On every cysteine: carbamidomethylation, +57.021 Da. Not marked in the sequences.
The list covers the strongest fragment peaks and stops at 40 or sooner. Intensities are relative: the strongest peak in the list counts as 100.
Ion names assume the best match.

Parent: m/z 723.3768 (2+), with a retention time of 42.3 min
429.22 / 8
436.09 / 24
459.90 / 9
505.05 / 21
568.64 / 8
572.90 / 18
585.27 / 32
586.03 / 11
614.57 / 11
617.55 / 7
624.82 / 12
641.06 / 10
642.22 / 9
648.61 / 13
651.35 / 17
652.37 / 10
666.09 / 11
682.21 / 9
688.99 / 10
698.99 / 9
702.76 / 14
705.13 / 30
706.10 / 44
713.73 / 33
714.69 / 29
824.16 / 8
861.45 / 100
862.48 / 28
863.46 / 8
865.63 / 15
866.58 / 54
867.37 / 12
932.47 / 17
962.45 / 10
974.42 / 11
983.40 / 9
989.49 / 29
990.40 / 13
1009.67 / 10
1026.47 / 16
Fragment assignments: 429.22: a4, 585.27: b6, 651.35: y6, 682.21: b7, 861.45: y8, 862.48: y8 isotope, 932.47: y9, 983.40: b10, 989.49: y10, 990.40: y10 isotope
Proposed sequence: LDDLGAPISTSQTK
Posterior probability: 0.90
Modified residues: none
Intensity explained: 35%
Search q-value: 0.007

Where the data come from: Only two runs are present: one labelled as a control and one labelled 'PDSSalt', probably a salt treatment or a different sample type. Protein digestion was performed with trypsin. Peptides were fragmented with CID. Fragment masses are of low resolution, good to about 0.5 m/z.